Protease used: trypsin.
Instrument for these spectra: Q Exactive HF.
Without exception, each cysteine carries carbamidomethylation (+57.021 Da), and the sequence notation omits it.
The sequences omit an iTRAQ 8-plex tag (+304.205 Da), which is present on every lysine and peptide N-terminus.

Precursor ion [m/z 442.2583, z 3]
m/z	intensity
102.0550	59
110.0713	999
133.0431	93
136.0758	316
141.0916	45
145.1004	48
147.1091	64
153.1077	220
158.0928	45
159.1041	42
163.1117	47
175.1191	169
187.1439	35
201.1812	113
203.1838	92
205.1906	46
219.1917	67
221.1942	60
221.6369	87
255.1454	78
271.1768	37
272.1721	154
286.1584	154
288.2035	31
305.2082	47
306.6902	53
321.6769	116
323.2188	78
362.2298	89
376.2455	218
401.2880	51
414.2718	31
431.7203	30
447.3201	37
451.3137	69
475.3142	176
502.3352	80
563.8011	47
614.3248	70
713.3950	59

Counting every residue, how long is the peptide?
9 amino acid residues.

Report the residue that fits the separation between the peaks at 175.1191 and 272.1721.
A difference of 97.0530 is observed; it matches proline (P), residue mass 97.0528.

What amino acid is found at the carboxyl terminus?
It is arginine (R).

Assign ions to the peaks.
H immonium	110.0713
b1+	376.2455
b2+	475.3142
y1+	175.1191
y2+	272.1721
y2-NH3+	255.1454
y5+	614.3248
E immonium	102.0550
y6+	713.3950
b3++	306.6902
y1-NH3+	158.0928
a2+	447.3201

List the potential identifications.
AVHVVNEPR [very strong]

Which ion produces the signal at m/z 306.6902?
For m/z 306.6902, the assignment is b3++: the first 3 residues (AVH), charge 2+.

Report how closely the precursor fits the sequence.
The m/z calculates to 442.2595, so the error is -2.7 ppm.

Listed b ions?
b1, b2 and b3.

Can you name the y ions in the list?
y1, y2, y5 and y6.